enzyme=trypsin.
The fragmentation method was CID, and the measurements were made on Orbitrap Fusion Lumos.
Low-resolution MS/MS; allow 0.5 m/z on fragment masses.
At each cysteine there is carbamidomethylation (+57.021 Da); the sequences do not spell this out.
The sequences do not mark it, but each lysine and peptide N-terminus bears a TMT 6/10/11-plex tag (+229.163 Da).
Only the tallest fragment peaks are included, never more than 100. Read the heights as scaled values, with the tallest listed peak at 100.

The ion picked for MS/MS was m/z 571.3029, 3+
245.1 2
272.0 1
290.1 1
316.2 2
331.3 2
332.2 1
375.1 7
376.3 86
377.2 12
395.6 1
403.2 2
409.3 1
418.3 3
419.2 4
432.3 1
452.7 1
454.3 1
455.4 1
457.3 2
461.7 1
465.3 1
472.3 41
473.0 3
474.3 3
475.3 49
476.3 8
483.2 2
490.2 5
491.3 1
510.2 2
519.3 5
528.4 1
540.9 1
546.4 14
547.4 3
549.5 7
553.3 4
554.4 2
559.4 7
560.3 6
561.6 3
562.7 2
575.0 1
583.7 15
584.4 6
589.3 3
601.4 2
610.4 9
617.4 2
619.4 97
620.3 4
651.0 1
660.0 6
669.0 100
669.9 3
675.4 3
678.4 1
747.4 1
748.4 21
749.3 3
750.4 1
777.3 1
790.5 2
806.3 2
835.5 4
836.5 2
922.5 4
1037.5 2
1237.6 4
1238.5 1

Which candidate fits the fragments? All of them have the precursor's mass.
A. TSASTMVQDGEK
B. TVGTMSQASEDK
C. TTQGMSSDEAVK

Choice C (TTQGMSSDEAVK). b and y ions with a match: 6 for A, 6 for B and 16 for C.

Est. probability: 0.99
Peak identities: 376.3: y(1); 377.2: y(1)+i; 418.3: b(6)(2+); 457.3: y(2)-18; 475.3: y(2); 476.3: y(2)+i; 519.3: b(8)(2+); 546.4: y(3); 547.4: y(3)+i; 583.7: b(9)(2+); 610.4: b(10)-18(2+); 619.4: b(10)(2+); 660.0: b(11)-18(2+); 669.0: b(11)(2+); 675.4: y(4); 748.4: b(5); 749.3: b(5)+i; 835.5: b(6); 836.5: b(6)+i; 922.5: b(7); 1037.5: b(8); 1237.6: b(10); 1238.5: b(10)+i